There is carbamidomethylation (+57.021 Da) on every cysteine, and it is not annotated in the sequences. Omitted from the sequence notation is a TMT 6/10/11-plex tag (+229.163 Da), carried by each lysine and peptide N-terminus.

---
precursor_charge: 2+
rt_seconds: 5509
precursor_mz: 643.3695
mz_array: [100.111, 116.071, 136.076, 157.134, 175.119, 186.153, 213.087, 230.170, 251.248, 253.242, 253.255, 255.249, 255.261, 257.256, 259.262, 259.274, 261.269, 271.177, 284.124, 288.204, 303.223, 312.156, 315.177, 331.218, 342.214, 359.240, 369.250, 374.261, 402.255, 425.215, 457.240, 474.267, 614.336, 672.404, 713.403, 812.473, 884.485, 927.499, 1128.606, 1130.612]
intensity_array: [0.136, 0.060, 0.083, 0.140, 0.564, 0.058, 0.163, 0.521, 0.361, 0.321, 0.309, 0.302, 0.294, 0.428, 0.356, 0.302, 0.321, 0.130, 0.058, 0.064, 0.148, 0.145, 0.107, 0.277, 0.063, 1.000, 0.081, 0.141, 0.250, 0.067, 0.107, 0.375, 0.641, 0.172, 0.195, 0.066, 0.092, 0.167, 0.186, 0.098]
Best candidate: TAPDVVN[Deamidated]AIR
ID confidence: 0.99
Chemical formula: C53[13C]4H97N14[15N]O18
Monoisotopic mass: 1284.7241 Da
Precursor mass error: +0.3 ppm
Matched intensity: 57%
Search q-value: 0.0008
Protein: CSMD (MGAL_10B076815, A0A8B6GEX6)
Neutral mass: 1284.724 Da
Peaks accounted for:
y1: 175.119
int PD: 213.087
tag ion: 230.170
y2-NH3: 271.177
int APD: 284.124
y2: 288.204
a1: 303.223
int PDV: 312.156
b1: 331.218
y3-NH3: 342.214
y3: 359.240
a2: 374.261
b2: 402.255
y4-NH3: 457.240
y4: 474.267
b4: 614.336
y6: 672.404
b5: 713.403
b6: 812.473
y8: 884.485
b7: 927.499

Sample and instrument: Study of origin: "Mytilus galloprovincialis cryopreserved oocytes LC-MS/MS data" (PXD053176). The analysed material came from Mytilus galloprovincialis. Recorded for this sample: material: oocytes; multiplexed conditions: seawater control, DMSO 1.5 M, ethylene glycol 1.5 M, each cryoprotectant with flash freezing or monitored slow freezing; fraction: 2. The protein sample was treated with trypsin for digestion. Instrument | LTQ Orbitrap Elite.